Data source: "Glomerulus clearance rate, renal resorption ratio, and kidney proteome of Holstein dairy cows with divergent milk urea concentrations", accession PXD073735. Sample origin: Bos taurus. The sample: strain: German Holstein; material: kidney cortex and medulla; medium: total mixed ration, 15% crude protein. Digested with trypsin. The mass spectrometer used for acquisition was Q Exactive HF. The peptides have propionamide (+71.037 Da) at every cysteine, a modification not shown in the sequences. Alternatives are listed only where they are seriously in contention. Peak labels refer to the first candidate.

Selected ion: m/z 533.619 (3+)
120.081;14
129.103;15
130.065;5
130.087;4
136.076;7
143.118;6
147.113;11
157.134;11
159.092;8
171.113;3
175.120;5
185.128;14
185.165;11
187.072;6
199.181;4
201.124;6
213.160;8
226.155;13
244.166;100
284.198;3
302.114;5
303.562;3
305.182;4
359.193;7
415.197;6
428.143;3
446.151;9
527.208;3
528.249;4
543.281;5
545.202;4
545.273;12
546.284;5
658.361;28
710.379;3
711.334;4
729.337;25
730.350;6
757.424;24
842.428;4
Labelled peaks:
y1-18	129.103
y1-17	130.087
int. AV-28	143.118
y1	147.113
a2	157.134
imm W	159.092
int. AV	171.113
b2	185.128
int. IV-28	185.165
int. DA	187.072
int. IV	213.160
y2-18	226.155
y2	244.166
b3	284.198
int. WD	302.114
y3	359.193
int. IWD	415.197
y4-17	528.249
b6	543.281
y4	545.273
y5	658.361
b8-18	711.334
b8	729.337
y6	757.424
b9	842.428
Matches: {"IAVGSDADIVIWDPK": 0.99}
Mods: none | Elemental formula: C73H115N17O23 | Calculated mass: 1597.8352 Da | Protein: Dihydropyrimidinase (DPYS, E1BFN6) | Observed mass: 1597.835 Da | Order not fixed by the main ion series: I1-A2, G4-D6, A7-D8